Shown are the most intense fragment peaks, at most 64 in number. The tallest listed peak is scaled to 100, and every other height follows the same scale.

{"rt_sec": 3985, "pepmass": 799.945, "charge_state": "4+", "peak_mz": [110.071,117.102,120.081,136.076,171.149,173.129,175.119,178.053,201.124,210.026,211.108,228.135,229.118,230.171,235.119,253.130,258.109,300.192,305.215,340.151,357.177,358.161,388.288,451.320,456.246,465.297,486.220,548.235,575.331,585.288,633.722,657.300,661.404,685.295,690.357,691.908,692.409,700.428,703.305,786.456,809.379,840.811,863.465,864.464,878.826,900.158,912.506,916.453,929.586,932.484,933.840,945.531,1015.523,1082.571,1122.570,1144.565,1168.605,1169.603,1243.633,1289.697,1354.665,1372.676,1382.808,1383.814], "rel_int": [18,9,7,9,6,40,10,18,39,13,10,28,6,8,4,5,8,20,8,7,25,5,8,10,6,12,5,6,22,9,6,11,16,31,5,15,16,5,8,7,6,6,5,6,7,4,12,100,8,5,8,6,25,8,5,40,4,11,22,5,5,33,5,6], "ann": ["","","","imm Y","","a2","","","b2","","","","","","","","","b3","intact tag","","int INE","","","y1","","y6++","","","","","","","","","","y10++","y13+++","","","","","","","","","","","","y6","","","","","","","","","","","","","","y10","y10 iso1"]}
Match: SIVVTNYEESIK[TMTpro]M[Oxidation]PINEPAPGRK[TMTpro] (confidence 80%); other (confidence 20%)
Neutral mass: 3195.751 Da

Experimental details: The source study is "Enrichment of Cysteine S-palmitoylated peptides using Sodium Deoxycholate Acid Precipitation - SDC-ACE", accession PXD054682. Organisms in this study: Acyrthosiphon pisum and Mus musculus. The sample: material: tissue membrane protein fraction (pooled TMT mix of six tissues); tmt channels: kidney, heart, brain, liver, brown adipose tissue, white adipose tissue (2 replicates each), tissue mixture; extract: SDC-ACE enriched de-palmitoylated peptides; method: TMTpro labelling, high pH RP fractionation, Orbitrap Exploris 480, HCD; fraction: high pH fraction 04. Protease: trypsin. Precursor fragmentation: HCD.